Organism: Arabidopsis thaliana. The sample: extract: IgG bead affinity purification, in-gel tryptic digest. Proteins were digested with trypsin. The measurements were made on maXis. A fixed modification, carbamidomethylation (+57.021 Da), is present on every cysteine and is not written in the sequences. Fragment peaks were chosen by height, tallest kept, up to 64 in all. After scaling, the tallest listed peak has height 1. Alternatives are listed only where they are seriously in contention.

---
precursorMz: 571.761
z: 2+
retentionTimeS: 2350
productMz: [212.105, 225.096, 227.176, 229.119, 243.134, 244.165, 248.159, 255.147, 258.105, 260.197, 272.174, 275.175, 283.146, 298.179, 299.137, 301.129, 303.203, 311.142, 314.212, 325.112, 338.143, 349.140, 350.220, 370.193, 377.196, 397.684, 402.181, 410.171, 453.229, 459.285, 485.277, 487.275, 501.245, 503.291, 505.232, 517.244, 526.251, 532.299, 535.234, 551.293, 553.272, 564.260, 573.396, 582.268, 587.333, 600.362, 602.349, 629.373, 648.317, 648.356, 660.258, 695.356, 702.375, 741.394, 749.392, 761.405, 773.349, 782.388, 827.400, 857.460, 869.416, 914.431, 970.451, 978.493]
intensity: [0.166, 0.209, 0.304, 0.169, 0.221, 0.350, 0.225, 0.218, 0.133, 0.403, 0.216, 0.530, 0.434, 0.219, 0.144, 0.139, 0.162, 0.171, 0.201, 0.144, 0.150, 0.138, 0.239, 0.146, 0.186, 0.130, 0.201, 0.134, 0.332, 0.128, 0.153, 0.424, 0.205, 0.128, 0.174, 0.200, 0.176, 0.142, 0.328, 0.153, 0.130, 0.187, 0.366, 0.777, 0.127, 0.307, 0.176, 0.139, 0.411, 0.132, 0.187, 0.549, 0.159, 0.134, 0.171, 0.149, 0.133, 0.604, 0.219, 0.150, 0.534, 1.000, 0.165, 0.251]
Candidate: EGSSSLQFCK
Est. probability: 90%
Formula: C47H75N13O18S
Theoretical neutral mass: 1141.5074 Da
Matched intensity: 17%
Cleavages seen: 4 of 9
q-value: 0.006
Protein match: Uncharacterized protein T20E23_190 (T20E23_190, Q9SCR6)
Location: 395-404
Observed mass: 1141.507 Da
Identified fragments: {"y4-H2O": 564.26, "y4": 582.27, "y5": 695.36, "y6": 782.39, "y7": 869.42}